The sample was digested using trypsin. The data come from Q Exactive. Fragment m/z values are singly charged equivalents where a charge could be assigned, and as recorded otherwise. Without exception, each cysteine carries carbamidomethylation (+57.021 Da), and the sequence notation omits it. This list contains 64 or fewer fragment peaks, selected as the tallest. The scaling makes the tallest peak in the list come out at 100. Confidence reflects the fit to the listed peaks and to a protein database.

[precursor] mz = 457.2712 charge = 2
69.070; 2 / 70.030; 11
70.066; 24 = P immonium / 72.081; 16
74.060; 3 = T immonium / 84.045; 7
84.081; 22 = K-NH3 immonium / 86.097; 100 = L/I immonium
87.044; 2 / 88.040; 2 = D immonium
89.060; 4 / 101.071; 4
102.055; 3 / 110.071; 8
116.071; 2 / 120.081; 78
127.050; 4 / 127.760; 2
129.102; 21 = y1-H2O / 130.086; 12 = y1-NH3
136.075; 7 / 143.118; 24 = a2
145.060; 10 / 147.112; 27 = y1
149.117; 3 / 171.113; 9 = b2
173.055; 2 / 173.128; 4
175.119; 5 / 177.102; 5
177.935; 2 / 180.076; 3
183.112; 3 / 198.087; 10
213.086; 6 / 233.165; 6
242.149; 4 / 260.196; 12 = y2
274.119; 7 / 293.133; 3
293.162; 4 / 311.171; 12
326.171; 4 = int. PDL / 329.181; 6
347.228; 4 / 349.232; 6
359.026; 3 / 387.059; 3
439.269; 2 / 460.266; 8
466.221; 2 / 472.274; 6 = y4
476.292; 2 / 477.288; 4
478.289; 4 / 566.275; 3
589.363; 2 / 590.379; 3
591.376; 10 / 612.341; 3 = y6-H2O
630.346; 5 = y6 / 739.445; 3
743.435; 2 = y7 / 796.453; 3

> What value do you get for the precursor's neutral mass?
Neutral mass = 2 × (m/z − 1.00728) = 912.528 Da.

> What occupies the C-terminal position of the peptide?
Lysine, i.e. K.

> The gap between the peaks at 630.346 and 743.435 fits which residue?
Spacing 113.089 -> leucine or isoleucine (L/I), residue mass 113.084.

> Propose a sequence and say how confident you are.
GLLGTPDLK
How sure: high, 98%

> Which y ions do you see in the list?
y1, y2, y4, y6 and y7.

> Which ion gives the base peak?
m/z 86.097 is identified as L/I immonium, representing the immonium ion of leucine or isoleucine.

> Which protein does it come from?
Myosin phosphatase Rho-interacting protein (Mprip, Q9ERE6), residues 624 to 632.